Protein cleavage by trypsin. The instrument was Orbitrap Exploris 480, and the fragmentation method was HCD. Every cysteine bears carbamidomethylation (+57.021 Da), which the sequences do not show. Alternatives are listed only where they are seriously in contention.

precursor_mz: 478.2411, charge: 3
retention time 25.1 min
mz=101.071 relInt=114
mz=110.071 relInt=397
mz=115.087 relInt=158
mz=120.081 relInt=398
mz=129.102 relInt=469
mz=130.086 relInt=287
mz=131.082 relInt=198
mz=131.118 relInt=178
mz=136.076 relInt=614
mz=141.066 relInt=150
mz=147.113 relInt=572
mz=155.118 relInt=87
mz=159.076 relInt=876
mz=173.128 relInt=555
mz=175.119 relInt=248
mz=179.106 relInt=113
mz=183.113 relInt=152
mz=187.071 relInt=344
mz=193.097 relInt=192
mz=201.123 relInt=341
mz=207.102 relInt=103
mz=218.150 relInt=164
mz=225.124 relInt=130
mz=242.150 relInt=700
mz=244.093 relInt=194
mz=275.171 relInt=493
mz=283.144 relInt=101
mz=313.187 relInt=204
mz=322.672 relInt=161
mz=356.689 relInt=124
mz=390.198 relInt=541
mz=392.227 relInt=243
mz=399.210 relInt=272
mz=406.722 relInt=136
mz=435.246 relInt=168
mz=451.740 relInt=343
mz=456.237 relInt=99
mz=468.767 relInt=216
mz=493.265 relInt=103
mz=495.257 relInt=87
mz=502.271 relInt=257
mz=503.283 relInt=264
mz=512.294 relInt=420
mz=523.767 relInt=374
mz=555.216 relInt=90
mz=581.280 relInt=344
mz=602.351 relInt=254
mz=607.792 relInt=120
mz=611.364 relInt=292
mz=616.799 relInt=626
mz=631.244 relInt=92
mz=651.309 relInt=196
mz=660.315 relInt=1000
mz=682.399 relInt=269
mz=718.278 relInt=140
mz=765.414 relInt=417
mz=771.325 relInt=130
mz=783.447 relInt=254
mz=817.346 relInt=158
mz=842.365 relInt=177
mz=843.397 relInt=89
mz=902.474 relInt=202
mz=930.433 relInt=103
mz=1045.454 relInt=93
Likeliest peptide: LSADGSHYVLN[+0.9840]GAK (very strong)
Modifications: deamidation on N11; Chemical formula: C62H97N17O22; Calculated monoisotopic mass: 1431.6994 Da; Precursor mass error: +1.4 ppm; Share of listed intensity explained: 61%; Backbone bonds with an ion: 13 of 13; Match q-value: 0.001; Protein's organism: Streptomyces albidoflavus; Order taken from the database: none
Peak identities: 110.071 imm. H, 129.102 y_1-18, 130.086 y_1-17, 131.082 int. SA-28, 136.076 imm. Y, 141.066 int. SA-18, 147.113 y_1, 159.076 int. SA, 173.128 a_2, 183.113 b_2-18, 187.071 int. AD, 201.123 b_2, 218.150 y_2, 244.093 int. ADG, 275.171 y_3, 390.198 y_4, 451.740 y_8^2, 495.257 y_9^2, 503.283 y_5, 523.767 y_10^2, 581.280 y_11^2, 602.351 y_6, 607.792 y_12-18^2, 616.799 y_12^2, 651.309 y_13-18^2, 660.315 y_13^2, 765.414 y_7, 902.474 y_8, 930.433 b_9